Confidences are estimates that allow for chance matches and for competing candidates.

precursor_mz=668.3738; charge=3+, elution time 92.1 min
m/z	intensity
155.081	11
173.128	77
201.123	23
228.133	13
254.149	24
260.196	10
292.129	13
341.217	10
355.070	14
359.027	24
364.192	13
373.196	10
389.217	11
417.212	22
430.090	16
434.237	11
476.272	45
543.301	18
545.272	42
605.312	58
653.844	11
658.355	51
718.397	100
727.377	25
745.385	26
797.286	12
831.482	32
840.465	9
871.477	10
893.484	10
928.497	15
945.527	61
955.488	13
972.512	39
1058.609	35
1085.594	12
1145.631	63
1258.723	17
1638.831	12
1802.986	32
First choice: SLPGVYQISLNLLESELK
Probability correct: 99%
Competing matches: -
Mods: none; Elemental formula: C91H151N21O29; Calculated mass: 2002.0987 Da; Error: +0.5 ppm; Matched intensity: 79%; Bond coverage: 10 of 17; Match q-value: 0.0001; Order taken from the database: S1-L2, P3-Q7, S15-E16, L17-K18
Peaks accounted for:
260.196 y2
476.272 y4
605.312 y5
718.397 y6
831.482 y7
945.527 y8
1058.609 y9
1145.631 y10
1258.723 y11
1802.986 y16
201.123 b2
745.385 b7
928.497 y8-NH3
893.484 y16-NH3++
727.377 b7-H2O
840.465 b8-H2O
173.128 a2
155.081 PG internal
228.133 LN internal
254.149 PGV internal
292.129 YQ internal
341.217 LNL internal
417.212 PGVY internal
545.272 PGVYQ internal
658.355 PGVYQI internal

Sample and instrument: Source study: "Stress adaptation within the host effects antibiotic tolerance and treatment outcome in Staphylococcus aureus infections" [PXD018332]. The biological source of the sample is Staphylococcus aureus. Conditions of this sample: extract: insoluble protein fraction, trypsin digest. Proteins were subjected to digestion with trypsin. Measurements were performed with Q Exactive as the instrument.